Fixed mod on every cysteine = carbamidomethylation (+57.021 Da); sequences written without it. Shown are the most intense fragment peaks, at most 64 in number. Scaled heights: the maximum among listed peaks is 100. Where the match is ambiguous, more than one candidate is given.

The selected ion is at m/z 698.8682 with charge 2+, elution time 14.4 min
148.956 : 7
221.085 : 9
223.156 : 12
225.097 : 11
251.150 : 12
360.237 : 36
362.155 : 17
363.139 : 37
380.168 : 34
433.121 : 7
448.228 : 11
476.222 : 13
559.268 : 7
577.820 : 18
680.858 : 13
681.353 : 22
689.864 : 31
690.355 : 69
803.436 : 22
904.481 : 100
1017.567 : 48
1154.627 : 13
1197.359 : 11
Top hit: QNHITITNDKGR
P(correct): 99%
Other candidates: none
Modifications: none
Elemental formula: C57H97N21O20
Calculated mass: 1395.7219 Da
Backbone bonds with an ion: 6 of 11
Stretches of unproven order: Q1-N2, T7-D9, K10-R12
Explained peaks:
904.481 y8
690.355 y6
1017.567 y9
363.139 b3-NH3
360.237 y3
380.168 b3
689.864 precursor-H2O(2+)
803.436 y7
577.820 y10(2+)
362.155 b3-H2O
476.222 b4-NH3
1154.627 y10
251.150 int(HI)
223.156 int(HI-CO)
225.097 b2-H2O

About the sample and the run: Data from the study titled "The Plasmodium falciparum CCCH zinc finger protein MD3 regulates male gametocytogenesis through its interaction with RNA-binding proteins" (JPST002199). Recorded for this sample: organism: Plasmodium falciparum. enzyme=trypsin. Acquired with HCD fragmentation.